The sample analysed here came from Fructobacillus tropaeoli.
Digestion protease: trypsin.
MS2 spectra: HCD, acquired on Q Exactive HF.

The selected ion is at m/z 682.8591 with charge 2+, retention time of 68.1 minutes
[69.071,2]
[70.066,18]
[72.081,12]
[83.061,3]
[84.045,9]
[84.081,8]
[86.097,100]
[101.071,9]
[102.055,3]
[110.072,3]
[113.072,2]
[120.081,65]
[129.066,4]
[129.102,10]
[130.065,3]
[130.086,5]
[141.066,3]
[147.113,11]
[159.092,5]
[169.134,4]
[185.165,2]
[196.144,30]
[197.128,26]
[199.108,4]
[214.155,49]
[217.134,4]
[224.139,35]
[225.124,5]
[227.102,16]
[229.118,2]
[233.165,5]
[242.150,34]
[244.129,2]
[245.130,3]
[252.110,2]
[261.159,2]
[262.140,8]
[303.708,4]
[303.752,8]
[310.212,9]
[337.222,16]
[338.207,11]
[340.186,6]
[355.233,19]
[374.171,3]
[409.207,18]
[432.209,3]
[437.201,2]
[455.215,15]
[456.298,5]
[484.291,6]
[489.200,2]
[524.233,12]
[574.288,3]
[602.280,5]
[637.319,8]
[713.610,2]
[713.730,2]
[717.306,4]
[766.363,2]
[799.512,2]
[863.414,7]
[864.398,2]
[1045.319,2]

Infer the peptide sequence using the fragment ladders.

Converting the precursor at m/z 682.8591 (2+) to neutral mass gives 1363.704 Da.

For the y series, read from the C-terminus and start from water plus a proton (19.018):
y1 147.113: +128.095 = K
y2 262.140: +115.027 = D
y3 409.207: +147.067 = F
y4 524.233: +115.026 = D
y5 637.319: +113.086 = L/I
y6 766.363: +129.044 = E
y7 863.414: +97.051 = P
Last y ion to whole peptide (MH+): 501.30 = a gap, left open

b series, read from the N-terminus, beginning at a proton (1.007):
b2 242.150: +241.143 = a gap, perhaps L/I + Q
b3 355.233: +113.083 = L/I

Across the two ladders, b 355.233 to the complement of y 863.414: 147.07 = F

Partial sequence: {241.143}LFPELDFDK. Mass does not tell L from I, so L stands for either.

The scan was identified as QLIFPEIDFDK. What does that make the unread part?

QL accounts for the 241.143 gap (calc. 241.143).
Total: 1363.702 Da calculated, 1363.704 Da from the precursor.

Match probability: 99%
Identified fragments: 70.066 = Imm-P, 84.045 = Imm-E-18, 84.081 = Imm-K-17, 86.097 = Imm-L/I, 101.071 = a1, 102.055 = Imm-E, 120.081 = Imm-F, 129.102 = y1-18, 130.086 = y1-17, 147.113 = y1, 199.108 = internal-PE-28, 214.155 = a2, 217.134 = internal-FP-28, 224.139 = b2-18, 225.124 = b2-17, 227.102 = internal-PE, 229.118 = internal-ID, 233.165 = internal-IF-28, 242.150 = b2, 244.129 = y2-18, 245.130 = internal-FP, 261.159 = internal-IF, 262.140 = y2, 337.222 = b3-18, 338.207 = b3-17, 340.186 = internal-PEI, 355.233 = b3, 374.171 = internal-FPE, 409.207 = y3, 432.209 = y7^2, 455.215 = internal-PEID, 484.291 = b4-18, 524.233 = y4, 602.280 = internal-PEIDF, 637.319 = y5, 717.306 = internal-PEIDFD, 766.363 = y6, 863.414 = y7